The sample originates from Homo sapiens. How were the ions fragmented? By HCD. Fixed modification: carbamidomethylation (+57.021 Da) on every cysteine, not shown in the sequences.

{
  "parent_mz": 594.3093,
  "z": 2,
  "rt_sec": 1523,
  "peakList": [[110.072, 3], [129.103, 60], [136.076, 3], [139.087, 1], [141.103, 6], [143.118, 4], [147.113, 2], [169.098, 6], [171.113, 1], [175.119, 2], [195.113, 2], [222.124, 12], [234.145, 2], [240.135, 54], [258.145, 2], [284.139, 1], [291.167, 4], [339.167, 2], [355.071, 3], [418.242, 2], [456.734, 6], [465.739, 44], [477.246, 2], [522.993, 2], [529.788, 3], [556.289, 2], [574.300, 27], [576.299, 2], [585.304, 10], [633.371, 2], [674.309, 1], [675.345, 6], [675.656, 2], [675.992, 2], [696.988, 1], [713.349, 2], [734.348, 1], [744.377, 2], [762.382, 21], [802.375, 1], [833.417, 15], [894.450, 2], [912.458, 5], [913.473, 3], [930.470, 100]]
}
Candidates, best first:
1) EKPASTPWGSK: 99%
Chemical formula: C53H82N14O17
Calculated monoisotopic mass: 1186.5982 Da
Explained intensity: 87%
Species: Homo sapiens
Precursor neutral mass: 1186.604 Da
Marked peaks: 129.103 y1-H2O, 141.103 int PA-CO, 147.113 y1, 169.098 int PA, 234.145 y2, 240.135 b2-H2O, 258.145 b2, 284.139 int PW, 291.167 y3, 456.734 y9-H2O++, 465.739 y9++, 477.246 y4, 529.788 y10++, 556.289 y5-H2O, 574.300 y5, 585.304 parent-H2O++, 675.345 y6, 762.382 y7, 833.417 y8, 912.458 y9-H2O, 930.470 y9